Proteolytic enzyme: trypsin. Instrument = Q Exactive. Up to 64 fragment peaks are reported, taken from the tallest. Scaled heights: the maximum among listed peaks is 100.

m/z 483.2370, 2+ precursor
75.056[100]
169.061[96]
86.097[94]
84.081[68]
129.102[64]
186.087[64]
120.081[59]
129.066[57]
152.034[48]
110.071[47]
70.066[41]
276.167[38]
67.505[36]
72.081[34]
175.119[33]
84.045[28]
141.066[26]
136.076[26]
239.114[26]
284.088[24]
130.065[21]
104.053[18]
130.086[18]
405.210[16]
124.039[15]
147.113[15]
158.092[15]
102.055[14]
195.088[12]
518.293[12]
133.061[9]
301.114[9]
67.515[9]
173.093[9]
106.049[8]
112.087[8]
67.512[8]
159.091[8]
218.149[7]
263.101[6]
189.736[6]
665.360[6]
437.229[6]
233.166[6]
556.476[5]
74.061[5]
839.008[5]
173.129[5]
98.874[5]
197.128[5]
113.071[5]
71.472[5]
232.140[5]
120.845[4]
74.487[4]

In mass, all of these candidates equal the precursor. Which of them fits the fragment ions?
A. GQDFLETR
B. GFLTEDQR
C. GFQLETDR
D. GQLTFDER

Answer: A
The number of matched b and y ions is 7 for A, 1 for B, 1 for C and 2 for D.

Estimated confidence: very strong
Interpreted peaks:
m/z 74.061: immonium T
m/z 84.045: immonium E-H2O
m/z 86.097: immonium L/I
m/z 102.055: immonium E
m/z 112.087: immonium R-NH3
m/z 120.081: immonium F
m/z 158.092: a2
m/z 169.061: b2-NH3
m/z 175.119: y1
m/z 186.087: b2
m/z 276.167: y2
m/z 284.088: b3-NH3
m/z 301.114: b3
m/z 405.210: y3
m/z 518.293: y4
m/z 665.360: y5